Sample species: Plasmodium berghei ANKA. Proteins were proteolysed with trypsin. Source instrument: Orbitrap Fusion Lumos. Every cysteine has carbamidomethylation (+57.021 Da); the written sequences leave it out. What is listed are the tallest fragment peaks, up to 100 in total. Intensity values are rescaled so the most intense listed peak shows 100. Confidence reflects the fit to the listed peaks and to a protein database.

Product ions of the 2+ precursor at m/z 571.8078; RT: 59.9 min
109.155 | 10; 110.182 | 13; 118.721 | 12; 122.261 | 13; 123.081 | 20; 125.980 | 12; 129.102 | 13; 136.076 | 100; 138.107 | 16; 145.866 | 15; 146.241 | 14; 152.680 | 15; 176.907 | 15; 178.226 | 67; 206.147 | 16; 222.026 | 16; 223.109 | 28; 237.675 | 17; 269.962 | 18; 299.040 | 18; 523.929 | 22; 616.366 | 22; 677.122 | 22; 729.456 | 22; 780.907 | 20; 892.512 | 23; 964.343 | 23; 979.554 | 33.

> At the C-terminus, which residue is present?
K, lysine.

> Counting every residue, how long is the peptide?
9 residues long.

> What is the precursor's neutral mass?
The m/z less the proton mass (1.00728), all multiplied by 2, is 1141.601 Da.

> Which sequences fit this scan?
YSYLNIIEK (firm, 99%)

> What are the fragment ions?
136.076 imm. Y
979.554 y8
223.109 a2
892.512 y7
616.366 y5
729.456 y6
129.102 y1-H2O

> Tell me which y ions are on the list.
y5, y6, y7 and y8.

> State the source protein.
Uncharacterized protein (PBANKA_0413000, A0A509AFM5), residues 1252 to 1260.

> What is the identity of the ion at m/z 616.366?
m/z 616.366 is due to y5, that is, the last 5 residues (NIIEK), charge 1+.

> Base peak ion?
m/z 136.076: imm. Y, the immonium ion of tyrosine.